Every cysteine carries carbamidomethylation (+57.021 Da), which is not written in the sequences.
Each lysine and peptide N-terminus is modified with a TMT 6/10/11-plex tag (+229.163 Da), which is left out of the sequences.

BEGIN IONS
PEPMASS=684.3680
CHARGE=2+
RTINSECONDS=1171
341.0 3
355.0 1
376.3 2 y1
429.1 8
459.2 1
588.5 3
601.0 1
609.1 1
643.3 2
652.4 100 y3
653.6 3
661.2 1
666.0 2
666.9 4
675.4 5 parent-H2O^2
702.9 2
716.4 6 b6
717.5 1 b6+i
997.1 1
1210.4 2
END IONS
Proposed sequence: AASAADM[+15.9949]EK
Estimated confidence: 0.85
Other candidates: n/a
PTMs: oxidation on M7 | Precursor mass error: +3.4 ppm | Cleavages seen: 2 of 8 | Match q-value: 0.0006 | Protein match: Brain-enriched guanylate kinase-associated (Begain, F8WIG2) | Protein's organism: Mus musculus | Residues the ladder does not order: A1-D6, M7-E8

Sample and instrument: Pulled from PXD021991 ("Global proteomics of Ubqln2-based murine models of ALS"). The study covers Homo sapiens and Mus musculus. Experimental condition: material: hippocampus; tmt channels: Ubqln2 knockout and wild type littermates mixed; method: TMT10-plex SPS-MS3, Orbitrap Fusion; fraction: 11. Digestion: trypsin. Note that fragmentation was by CID. MS2 resolution: low (0.5 m/z tolerance).